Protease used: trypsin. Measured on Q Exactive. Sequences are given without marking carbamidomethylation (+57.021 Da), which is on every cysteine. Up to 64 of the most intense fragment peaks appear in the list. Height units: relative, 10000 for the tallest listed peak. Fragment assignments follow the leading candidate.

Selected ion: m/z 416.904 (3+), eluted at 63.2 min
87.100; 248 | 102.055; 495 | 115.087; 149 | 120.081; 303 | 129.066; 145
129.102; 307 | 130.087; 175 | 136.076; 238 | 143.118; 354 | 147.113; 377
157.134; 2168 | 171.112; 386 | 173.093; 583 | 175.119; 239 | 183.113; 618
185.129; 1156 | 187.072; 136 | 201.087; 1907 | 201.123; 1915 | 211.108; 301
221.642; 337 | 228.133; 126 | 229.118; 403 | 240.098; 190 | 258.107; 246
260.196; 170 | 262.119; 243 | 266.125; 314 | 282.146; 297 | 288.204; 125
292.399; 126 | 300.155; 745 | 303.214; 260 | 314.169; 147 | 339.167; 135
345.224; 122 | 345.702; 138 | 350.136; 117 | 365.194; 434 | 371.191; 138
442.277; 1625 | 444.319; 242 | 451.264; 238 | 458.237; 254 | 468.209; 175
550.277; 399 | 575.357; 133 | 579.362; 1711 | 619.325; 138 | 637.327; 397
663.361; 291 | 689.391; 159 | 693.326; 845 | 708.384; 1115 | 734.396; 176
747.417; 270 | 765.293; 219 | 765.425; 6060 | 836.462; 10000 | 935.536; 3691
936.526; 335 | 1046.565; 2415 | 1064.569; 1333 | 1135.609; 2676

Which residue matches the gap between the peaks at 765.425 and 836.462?
The gap is 71.037, which matches alanine (A), residue mass 71.037.

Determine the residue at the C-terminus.
Lysine (K)

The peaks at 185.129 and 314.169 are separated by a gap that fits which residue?
Peak-to-peak difference 129.040; matches glutamate (E), residue mass 129.043.

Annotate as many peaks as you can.
y1: 147.113
y2: 303.214
y4: 579.362
y6: 765.425
y7: 836.462
y8: 935.536
y9: 1064.569
y10: 1135.609
b2: 185.129
b3: 314.169
y1-H2O: 129.102
y1-NH3: 130.087
y5-H2O²⁺: 345.702
y6-H2O: 747.417
y9-H2O: 1046.565
a2: 157.134
internal-AG: 129.066
internal-VA-CO: 143.118
internal-VA: 171.112
internal-AE-CO: 173.093
internal-GE: 187.072
internal-AE: 201.087
internal-EV-CO: 201.123
internal-EV-H2O: 211.108
internal-VAG: 228.133
internal-EV: 229.118
internal-AGE-H2O: 240.098
internal-AGE: 258.107
internal-AEV-H2O: 282.146
internal-AEV: 300.155
internal-GEY: 350.136
internal-AEVA: 371.191
Imm-E: 102.055
Imm-Y: 136.076

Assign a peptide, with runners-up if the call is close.
1) LAEVAGEYLRK	99%

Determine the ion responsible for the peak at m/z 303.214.
The identity of the m/z 303.214 peak is y2: the last 2 residues (RK), charge 1+.

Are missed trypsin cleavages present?
Missed after R10; count 1.

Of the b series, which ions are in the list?
b2 and b3.